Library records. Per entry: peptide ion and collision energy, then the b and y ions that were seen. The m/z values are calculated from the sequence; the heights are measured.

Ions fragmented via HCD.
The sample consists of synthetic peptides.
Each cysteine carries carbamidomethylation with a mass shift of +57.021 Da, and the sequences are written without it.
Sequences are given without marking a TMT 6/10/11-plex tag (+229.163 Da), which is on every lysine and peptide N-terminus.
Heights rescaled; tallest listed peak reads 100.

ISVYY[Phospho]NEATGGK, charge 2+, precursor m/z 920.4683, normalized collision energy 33
[1497.682, 36%] [y11];
[1464.661, 5%] [b11];
[1410.650, 14%] [y10];
[1407.640, 3%] [b10];
[1350.618, 5%] [b9];
[1311.582, 30%] [y9];
[1249.570, 14%] [b8];
[1178.533, 19%] [b7];
[1148.519, 19%] [y8];
[1049.491, 11%] [b6];
[935.448, 16%] [b5];
[905.489, 30%] [y7];
[791.446, 16%] [y6];
[692.418, 29%] [b4];
[662.403, 44%] [y5];
[591.366, 47%] [y4];
[529.355, 59%] [b3];
[490.319, 50%] [y3];
[433.297, 25%] [y2];
[430.286, 57%] [b2];
[376.276, 27%] [y1];
[343.254, 100%] [b1]

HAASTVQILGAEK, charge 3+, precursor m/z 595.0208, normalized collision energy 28
[1037.594, 5%] [b8];
[987.604, 2%] [y7];
[924.510, 13%] [b7];
[859.545, 5%] [y6];
[796.451, 10%] [b6];
[746.461, 23%] [y5];
[697.383, 5%] [b5];
[633.377, 75%] [y4];
[604.353, 7%] [b10++];
[596.335, 2%] [b4];
[576.355, 18%] [y3];
[575.843, 5%] [b9++];
[519.301, 39%] [b8++];
[509.303, 2%] [b3];
[505.318, 19%] [y2];
[462.759, 100%] [b7++];
[438.266, 1%] [b2];
[430.276, 1%] [y6++];
[398.729, 9%] [b6++];
[376.276, 15%] [y1];
[373.734, 5%] [y5++];
[349.195, 6%] [b5++]

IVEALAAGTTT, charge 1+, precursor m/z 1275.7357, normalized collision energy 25
[1156.677, 15%] [b10];
[1055.630, 37%] [b9];
[954.582, 33%] [b8];
[933.489, 2%] [y10];
[897.561, 97%] [b7];
[826.524, 100%] [b6];
[755.486, 80%] [b5];
[705.378, 1%] [y8];
[642.402, 41%] [b4];
[634.341, 2%] [y7];
[571.365, 27%] [b3];
[521.257, 1%] [y6];
[450.219, 1%] [y5];
[442.323, 17%] [b2];
[343.254, 13%] [b1]

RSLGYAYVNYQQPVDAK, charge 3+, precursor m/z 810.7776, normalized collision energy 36
[1672.865, 3%] [b12];
[1544.806, 7%] [b11];
[1416.747, 6%] [b10];
[1390.753, 2%] [y10];
[1291.684, 2%] [y9];
[1253.684, 18%] [b9];
[1177.641, 3%] [y8];
[1139.641, 10%] [b8];
[1040.573, 17%] [b7];
[1014.578, 4%] [y7];
[992.510, 2%] [b15++];
[886.520, 7%] [y6];
[877.509, 10%] [b6];
[836.936, 13%] [b12++];
[806.472, 4%] [b5];
[772.907, 27%] [b11++];
[758.461, 100%] [y5];
[708.877, 20%] [b10++];
[661.408, 14%] [y4];
[643.409, 2%] [b4];
[627.346, 53%] [b9++];
[570.324, 21%] [b8++];
[562.340, 37%] [y3];
[520.790, 27%] [b7++];
[447.313, 50%] [y2];
[439.258, 10%] [b6++];
[403.740, 2%] [b5++];
[386.271, 2%] [b1];
[379.734, 9%] [y5++];
[376.276, 22%] [y1]

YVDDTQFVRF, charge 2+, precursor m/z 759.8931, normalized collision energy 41
[1098.531, 16%] [b7];
[1027.484, 13%] [y8];
[951.462, 73%] [b6];
[912.457, 55%] [y7];
[823.404, 33%] [b5];
[797.430, 86%] [y6];
[722.356, 100%] [b4];
[696.383, 8%] [y5];
[607.329, 49%] [b3];
[492.302, 24%] [b2];
[421.256, 10%] [y3];
[393.234, 51%] [b1];
[322.187, 15%] [y2]

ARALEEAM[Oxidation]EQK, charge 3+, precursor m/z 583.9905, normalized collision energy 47
[1374.688, 8%] [b10];
[970.552, 15%] [b7];
[899.515, 31%] [b6];
[770.472, 21%] [b5];
[641.430, 5%] [b4];
[633.377, 41%] [y3];
[559.297, 4%] [b8++];
[528.346, 5%] [b3];
[504.334, 64%] [y2];
[485.780, 37%] [b7++];
[457.308, 11%] [b2];
[450.261, 88%] [b6++];
[385.740, 54%] [b5++];
[376.276, 100%] [y1];
[321.218, 5%] [b4++];
[301.207, 14%] [b1];
[264.676, 8%] [b3++];
[229.158, 29%] [b2++]

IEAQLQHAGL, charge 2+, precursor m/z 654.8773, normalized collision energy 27
[1049.594, 1%] [b7];
[912.535, 28%] [b6];
[837.458, 1%] [y8];
[784.477, 9%] [b5];
[671.393, 9%] [b4];
[638.362, 2%] [y6];
[589.330, 35%] [b9++];
[560.819, 100%] [b8++];
[543.334, 2%] [b3];
[525.301, 80%] [b7++];
[472.297, 2%] [b2];
[397.219, 24%] [y4];
[343.254, 2%] [b1];
[260.160, 1%] [y3]

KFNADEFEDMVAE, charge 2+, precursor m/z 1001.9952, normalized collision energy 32
[1554.784, 1%] [b9];
[1163.646, 1%] [b6];
[1034.604, 2%] [b5];
[928.469, 4%] [b12++];
[892.950, 13%] [b11++];
[843.416, 33%] [b10++];
[777.896, 100%] [b9++];
[720.382, 9%] [b8++];
[655.861, 5%] [b7++];
[587.428, 2%] [b1];
[582.327, 6%] [b6++];
[219.098, 2%] [y2];
[148.060, 1%] [y1]

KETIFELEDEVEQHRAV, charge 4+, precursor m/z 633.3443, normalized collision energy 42
[1082.522, 4%] [y9];
[967.496, 4%] [y8];
[838.453, 8%] [y7];
[782.437, 29%] [b9++];
[739.385, 26%] [y6];
[724.924, 14%] [b8++];
[660.402, 20%] [b7++];
[610.342, 19%] [y5];
[603.860, 100%] [b6++];
[539.339, 39%] [b5++];
[482.283, 16%] [y4];
[465.805, 34%] [b4++];
[409.263, 27%] [b3++];
[358.739, 8%] [b2++];
[345.224, 9%] [y3]

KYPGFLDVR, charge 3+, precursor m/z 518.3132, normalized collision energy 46
[966.504, 5%] [y8];
[803.441, 16%] [y7];
[750.491, 3%] [b2];
[706.388, 8%] [y6];
[649.367, 3%] [y5];
[640.376, 8%] [b7++];
[587.428, 8%] [b1];
[582.863, 2%] [b6++];
[526.321, 10%] [b5++];
[502.298, 3%] [y4];
[452.786, 27%] [b4++];
[424.276, 3%] [b3++];
[389.214, 3%] [y3];
[375.749, 13%] [b2++];
[294.218, 18%] [b1++];
[274.187, 100%] [y2];
[175.119, 100%] [y1]

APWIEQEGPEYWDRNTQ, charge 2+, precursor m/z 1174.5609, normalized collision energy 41
[1651.698, 2%] [y13];
[1522.656, 3%] [y12];
[1394.597, 5%] [y11];
[1265.555, 21%] [y10];
[1208.533, 6%] [y9];
[1140.589, 3%] [b8];
[1083.567, 5%] [b7];
[982.438, 13%] [y7];
[954.525, 6%] [b6];
[826.466, 13%] [b5];
[819.374, 7%] [y6];
[697.423, 15%] [b4];
[633.295, 8%] [y5];
[584.339, 32%] [b3];
[518.268, 62%] [y4];
[398.260, 18%] [b2];
[362.167, 3%] [y3];
[301.207, 100%] [b1];
[248.124, 4%] [y2];
[147.076, 4%] [y1]

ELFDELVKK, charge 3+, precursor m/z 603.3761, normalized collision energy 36
[1075.587, 10%] [b7];
[976.519, 17%] [b6];
[945.686, 7%] [y4];
[863.435, 35%] [b5];
[832.602, 6%] [y3];
[734.392, 63%] [b4];
[733.534, 10%] [y2];
[725.458, 53%] [y8++];
[716.926, 20%] [b8++];
[668.916, 38%] [y7++];
[619.365, 10%] [b3];
[595.381, 23%] [y6++];
[537.868, 100%] [y5++];
[473.347, 38%] [y4++];
[472.297, 33%] [b2];
[416.805, 7%] [y3++];
[376.276, 47%] [y1];
[359.213, 35%] [b1]

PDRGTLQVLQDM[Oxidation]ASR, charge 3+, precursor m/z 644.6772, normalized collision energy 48
[1209.715, 1%] [b9];
[1096.631, 3%] [b8];
[997.563, 13%] [b7];
[869.504, 8%] [b6];
[756.420, 4%] [b5];
[726.904, 7%] [b11++];
[669.391, 5%] [b10++];
[605.361, 13%] [b9++];
[598.351, 3%] [b3];
[548.819, 31%] [b8++];
[532.264, 3%] [y9++];
[499.285, 100%] [b7++];
[480.223, 3%] [y4];
[442.250, 36%] [b2];
[435.256, 14%] [b6++];
[378.714, 10%] [b5++];
[333.188, 27%] [y3];
[328.190, 3%] [b4++];
[299.679, 8%] [b3++];
[262.151, 20%] [y2];
[175.119, 84%] [y1]